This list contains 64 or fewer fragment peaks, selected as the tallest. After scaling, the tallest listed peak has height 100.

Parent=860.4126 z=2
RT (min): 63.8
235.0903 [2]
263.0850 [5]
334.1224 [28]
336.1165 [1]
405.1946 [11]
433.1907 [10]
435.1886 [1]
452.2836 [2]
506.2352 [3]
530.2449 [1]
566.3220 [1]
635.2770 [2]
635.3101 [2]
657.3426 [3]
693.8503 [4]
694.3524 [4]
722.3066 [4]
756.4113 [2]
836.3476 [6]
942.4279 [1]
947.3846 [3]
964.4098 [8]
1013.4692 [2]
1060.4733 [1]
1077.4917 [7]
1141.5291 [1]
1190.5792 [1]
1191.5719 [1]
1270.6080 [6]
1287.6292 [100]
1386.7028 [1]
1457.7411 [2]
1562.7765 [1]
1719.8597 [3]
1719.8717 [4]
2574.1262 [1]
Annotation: 506.2352 y4 | 635.2770 y5 +E | 722.3066 y6 +S | 836.3476 y7 +N | 964.4098 y8 +Q | 1077.4917 y9 +L | 1190.5792 y10 +L | 1287.6292 y11 +P | 1386.7028 y12 +V | 693.8503 y12++ | 1457.7411 y13 +A | 263.0850 b2 +MM | 334.1224 b3 +A | 433.1907 b4 +V | 530.2449 b5 +P | 756.4113 b7 +LL | 947.3846 y8-NH3 | 1060.4733 y9-NH3 | 1270.6080 y11-NH3 | 635.3101 y11-H2O++ | 235.0903 a2 | 405.1946 a4 | 452.2836 internal-PLLQ | 566.3220 internal-PLLQN | 694.3524 y12++ isotope
Leading candidate: MMAVPLLQNSEC[+57.0215]AQK
How sure: 99%
Next best: nothing close
Mods: carbamidomethylation on C12; Precursor mass error: -2.8 ppm; Bond coverage: 10 of 14; Precursor neutral mass: 1718.811 Da; Residues the ladder does not order: C12-K15

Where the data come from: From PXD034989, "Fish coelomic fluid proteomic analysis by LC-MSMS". The proteins had been digested by trypsin. Source instrument: timsTOF Pro.